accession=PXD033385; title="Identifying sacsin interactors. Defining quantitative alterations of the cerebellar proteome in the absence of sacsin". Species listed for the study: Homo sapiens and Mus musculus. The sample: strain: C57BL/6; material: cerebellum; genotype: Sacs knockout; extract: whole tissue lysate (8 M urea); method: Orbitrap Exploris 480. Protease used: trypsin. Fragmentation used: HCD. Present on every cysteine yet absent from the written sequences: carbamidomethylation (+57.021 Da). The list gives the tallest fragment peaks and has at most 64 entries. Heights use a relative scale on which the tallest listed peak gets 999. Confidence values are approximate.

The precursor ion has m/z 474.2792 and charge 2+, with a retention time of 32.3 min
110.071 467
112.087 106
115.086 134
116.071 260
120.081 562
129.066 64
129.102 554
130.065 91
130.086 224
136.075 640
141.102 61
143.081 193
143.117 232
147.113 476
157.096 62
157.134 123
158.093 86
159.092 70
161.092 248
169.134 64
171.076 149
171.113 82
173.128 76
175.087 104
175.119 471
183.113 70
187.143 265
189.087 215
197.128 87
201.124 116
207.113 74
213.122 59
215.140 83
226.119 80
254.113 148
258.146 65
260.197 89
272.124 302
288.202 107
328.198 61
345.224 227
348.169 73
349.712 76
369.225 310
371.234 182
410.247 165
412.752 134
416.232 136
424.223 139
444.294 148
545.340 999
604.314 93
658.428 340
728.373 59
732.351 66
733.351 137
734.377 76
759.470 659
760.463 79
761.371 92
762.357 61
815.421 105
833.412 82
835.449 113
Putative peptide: STTITVGLR
Assignment confidence: 0.99
Mods: none | Formula: C40H74N12O14 | Theoretical neutral mass: 946.5447 Da | Precursor mass error: -0.9 ppm | Intensity explained: 36% | Bond coverage: 7 of 8 | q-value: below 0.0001 | Protein's organism: Mus musculus | Precursor neutral mass: 946.544 Da
Explained peaks:
112.087 → imm R-NH3
158.093 → y1-NH3
161.092 → a2
171.076 → b2-H2O
175.119 → y1
189.087 → b2
258.146 → internal-TVG
272.124 → b3-H2O
288.202 → y2
328.198 → y3-NH3
345.224 → y3
371.234 → y7-H2O++
444.294 → y4
545.340 → y5
658.428 → y6
759.470 → y7